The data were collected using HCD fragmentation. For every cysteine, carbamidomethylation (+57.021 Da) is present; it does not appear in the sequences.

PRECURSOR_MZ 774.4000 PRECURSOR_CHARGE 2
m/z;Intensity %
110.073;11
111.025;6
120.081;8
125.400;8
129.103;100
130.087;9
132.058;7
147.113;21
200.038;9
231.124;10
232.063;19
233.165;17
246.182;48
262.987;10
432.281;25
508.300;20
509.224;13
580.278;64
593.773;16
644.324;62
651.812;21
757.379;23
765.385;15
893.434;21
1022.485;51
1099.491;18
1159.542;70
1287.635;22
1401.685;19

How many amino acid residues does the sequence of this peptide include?
13 residues.

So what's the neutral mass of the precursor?
1546.785 Da = 2 × (m/z − 1.00728).

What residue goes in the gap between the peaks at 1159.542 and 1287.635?
For a gap of 128.093, the match is lysine (K), with residue mass 128.095.

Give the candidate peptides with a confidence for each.
FLKHESQMDSVVK 99%

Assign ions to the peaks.
| m/z | ion |
|---|---|
| 129.103 | y1-H2O |
| 1159.542 | y10 |
| 580.278 | y10^2 |
| 644.324 | y11^2 |
| 1022.485 | y9 |
| 246.182 | y2 |
| 432.281 | y4 |
| 1287.635 | y11 |
| 651.812 | b11^2 |
| 147.113 | y1 |
| 893.434 | y8 |
| 508.300 | b4-H2O |
| 1401.685 | b12 |
| 1099.491 | b9-NH3 |
| 233.165 | a2 |
| 110.073 | imm(H) |
| 130.087 | y1-NH3 |
| 120.081 | imm(F) |

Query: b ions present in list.
b11 and b12.

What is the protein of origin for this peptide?
Receptor expression-enhancing protein 5 (REEP5, Q00765), residues 145 to 157.